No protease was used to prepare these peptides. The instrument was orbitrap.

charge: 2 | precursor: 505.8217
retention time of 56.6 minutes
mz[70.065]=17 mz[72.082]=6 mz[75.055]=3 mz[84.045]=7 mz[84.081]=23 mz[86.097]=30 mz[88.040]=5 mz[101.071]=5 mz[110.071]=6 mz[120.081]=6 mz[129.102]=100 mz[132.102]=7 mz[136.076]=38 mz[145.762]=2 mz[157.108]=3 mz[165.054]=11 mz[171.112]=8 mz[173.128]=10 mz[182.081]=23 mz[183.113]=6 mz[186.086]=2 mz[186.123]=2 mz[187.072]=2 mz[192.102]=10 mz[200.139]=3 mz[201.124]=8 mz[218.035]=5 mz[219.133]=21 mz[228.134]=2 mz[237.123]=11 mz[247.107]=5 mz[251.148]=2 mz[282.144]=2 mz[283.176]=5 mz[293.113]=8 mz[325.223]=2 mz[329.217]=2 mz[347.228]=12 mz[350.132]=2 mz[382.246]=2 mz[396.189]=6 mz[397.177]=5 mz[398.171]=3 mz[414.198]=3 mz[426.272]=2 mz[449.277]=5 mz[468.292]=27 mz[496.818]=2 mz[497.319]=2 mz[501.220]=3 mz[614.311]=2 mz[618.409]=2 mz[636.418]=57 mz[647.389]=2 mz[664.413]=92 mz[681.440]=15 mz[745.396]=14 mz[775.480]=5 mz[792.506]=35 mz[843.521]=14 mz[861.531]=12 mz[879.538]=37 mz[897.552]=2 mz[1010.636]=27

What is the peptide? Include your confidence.
RPTLPVKSL
Probability: 99%

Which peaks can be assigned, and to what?
664.413 b6; 636.418 a6; 879.538 b8; 792.506 b7; 86.097 L/I immonium; 468.292 b4; 1010.636 parent; 84.081 K-NH3 immonium; 219.133 y2; 70.065 P immonium; 347.228 y3; 861.531 b8-H2O; 201.124 y2-H2O; 132.102 y1; 72.082 V immonium; 775.480 b7-NH3; 283.176 b5++; 329.217 y3-H2O; 325.223 int(PVK); 647.389 b6-NH3; 496.818 parent-H2O++

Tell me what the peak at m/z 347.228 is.
m/z 347.228 is identified as y3, representing the last 3 residues (KSL), charge 1+.